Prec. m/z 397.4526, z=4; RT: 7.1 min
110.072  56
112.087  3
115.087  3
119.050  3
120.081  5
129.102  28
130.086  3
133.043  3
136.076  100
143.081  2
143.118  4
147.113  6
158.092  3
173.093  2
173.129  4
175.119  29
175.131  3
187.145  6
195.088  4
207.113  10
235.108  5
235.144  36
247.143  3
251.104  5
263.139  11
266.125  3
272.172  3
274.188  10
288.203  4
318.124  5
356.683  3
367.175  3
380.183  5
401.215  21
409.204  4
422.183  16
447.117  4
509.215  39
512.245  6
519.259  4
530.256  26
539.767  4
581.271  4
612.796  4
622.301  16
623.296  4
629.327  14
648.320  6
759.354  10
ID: KYAAGHTVHLSSC(+57.02)R
Confidence in the match: almost certain, 99%
Alternatives: nothing close
Calculated monoisotopic mass: 1585.7783 Da
Precursor error: +1.9 ppm
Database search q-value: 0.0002
Protein match: Fibulin-2 (Fbln2, P37889)
Protein positions: 144-157
Peak identities:
- imm H, 110.072
- imm R-NH3, 112.087
- AA-CO internal, 115.087
- imm C(cam), 133.043
- imm Y, 136.076
- AA internal, 143.081
- y1-NH3, 158.092
- y1, 175.119
- GH internal, 195.088
- YA-CO internal, 207.113
- YA internal, 235.108
- AGH internal, 266.125
- y2-NH3, 318.124
- AGHT internal, 367.175
- y6^2, 380.183
- y3, 422.183
- y4, 509.215
- y9-H2O^2, 539.767
- y11^2, 612.796
- y5, 622.301
- y12^2, 648.320
- y6, 759.354

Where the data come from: This sample is of Mus musculus origin. The study asks how glucose availability shapes the cargo of extracellular vesicles released by gastric cancer cells. GAN-KP mouse gastric cancer cells were cultured in normal glucose, high glucose or long-term high glucose (a model of chronic diabetes), and EVs from the conditioned media were profiled by proteomics and transcriptomics. Enzyme: trypsin. Analysis was carried out on Q Exactive.